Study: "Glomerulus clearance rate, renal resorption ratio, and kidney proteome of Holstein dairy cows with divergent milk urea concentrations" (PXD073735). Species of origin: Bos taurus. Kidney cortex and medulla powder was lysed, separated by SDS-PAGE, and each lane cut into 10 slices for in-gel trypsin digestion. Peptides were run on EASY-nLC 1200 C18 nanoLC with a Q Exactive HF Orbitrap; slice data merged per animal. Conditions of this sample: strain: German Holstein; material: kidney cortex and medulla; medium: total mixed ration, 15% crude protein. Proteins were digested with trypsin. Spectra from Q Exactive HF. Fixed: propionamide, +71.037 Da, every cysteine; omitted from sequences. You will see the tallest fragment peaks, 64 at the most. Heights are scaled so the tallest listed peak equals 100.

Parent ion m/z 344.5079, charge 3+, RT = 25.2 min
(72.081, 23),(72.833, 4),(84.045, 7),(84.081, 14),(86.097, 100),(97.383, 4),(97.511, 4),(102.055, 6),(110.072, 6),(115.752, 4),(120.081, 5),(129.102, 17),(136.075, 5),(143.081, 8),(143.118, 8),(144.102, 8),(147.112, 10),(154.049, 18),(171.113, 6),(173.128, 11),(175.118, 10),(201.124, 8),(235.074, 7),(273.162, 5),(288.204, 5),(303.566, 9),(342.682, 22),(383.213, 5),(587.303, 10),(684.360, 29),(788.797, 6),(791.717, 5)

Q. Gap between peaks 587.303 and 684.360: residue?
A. The match is proline (P): gap 97.057, residue mass 97.053.

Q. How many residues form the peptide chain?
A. The peptide is 9 residues long.

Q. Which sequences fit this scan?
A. LSM(ox)PGFHAR [0.99]

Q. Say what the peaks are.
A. y1 at 175.12, y3 at 383.21, y5 at 587.30, y6 at 684.36, y6²⁺ at 342.68, b2 at 201.12, a2 at 173.13, internal SM(ox) at 235.07, Imm-L/I at 86.10, Imm-H at 110.07, Imm-F at 120.08

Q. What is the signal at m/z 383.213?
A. The ion at m/z 383.213 is y3, corresponding to the last 3 residues (HAR), charge 1+.